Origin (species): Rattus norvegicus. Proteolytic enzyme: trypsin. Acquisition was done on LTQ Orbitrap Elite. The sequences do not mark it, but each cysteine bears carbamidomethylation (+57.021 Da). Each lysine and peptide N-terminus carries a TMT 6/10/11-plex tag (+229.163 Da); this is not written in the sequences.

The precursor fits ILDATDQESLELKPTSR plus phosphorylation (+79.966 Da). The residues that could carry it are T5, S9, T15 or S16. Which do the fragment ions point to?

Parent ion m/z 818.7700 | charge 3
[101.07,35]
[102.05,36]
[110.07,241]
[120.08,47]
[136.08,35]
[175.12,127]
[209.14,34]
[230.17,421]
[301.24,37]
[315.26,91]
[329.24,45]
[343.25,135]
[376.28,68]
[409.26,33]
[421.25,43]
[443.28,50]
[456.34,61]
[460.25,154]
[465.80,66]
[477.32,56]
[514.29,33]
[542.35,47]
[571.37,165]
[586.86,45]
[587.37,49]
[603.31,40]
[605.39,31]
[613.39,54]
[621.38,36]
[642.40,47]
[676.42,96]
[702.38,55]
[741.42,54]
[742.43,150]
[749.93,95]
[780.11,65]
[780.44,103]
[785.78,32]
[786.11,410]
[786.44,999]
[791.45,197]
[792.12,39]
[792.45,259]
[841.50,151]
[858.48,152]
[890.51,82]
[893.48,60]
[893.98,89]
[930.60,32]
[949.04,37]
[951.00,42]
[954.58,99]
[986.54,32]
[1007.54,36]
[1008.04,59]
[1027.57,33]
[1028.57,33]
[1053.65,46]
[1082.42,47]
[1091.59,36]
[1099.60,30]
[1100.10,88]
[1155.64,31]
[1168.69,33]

With the modification on S9 there is a fit to b6 at 858.48 and b7 at 986.54; with it on T5 there is not. Looking at y4 at 460.25, y6^2+ at 465.80 and y8^2+ at 586.86, the match is with S9, not with T15. A fit to y4 at 460.25, y6^2+ at 465.80 and y8^2+ at 586.86 is obtained with S9 and not with S16. The site of modification is S9; the peptide is ILDATDQES(ph)LELKPTSR.

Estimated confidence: 0.99
Annotation: 175.12 [y1]; 460.25 [y4]; 409.26 [y5^2+]; 930.60 [y6]; 465.80 [y6^2+]; 586.86 [y8^2+]; 343.25 [b1]; 456.34 [b2]; 571.37 [b3]; 642.40 [b4]; 858.48 [b6]; 986.54 [b7]; 621.38 [y9-H3PO4^2+]; 749.93 [y11-H3PO4^2+]; 893.48 [y14-H3PO4^2+]; 951.00 [y15-H3PO4^2+]; 1007.54 [y16-H3PO4^2+]; 949.04 [b13-H3PO4^2+]; 1091.59 [b16-H3PO4^2+]; 315.26 [a1]; 786.11 [parent-H3PO4^3+]; 101.07 [immonium Q]; 102.05 [immonium E]; 230.17 [intact tag]; 587.37 [y8^2+ iso1]; 786.44 [parent-H3PO4^3+ iso1]; 893.98 [y14-H3PO4^2+ iso1]; 1008.04 [y16-H3PO4^2+ iso1]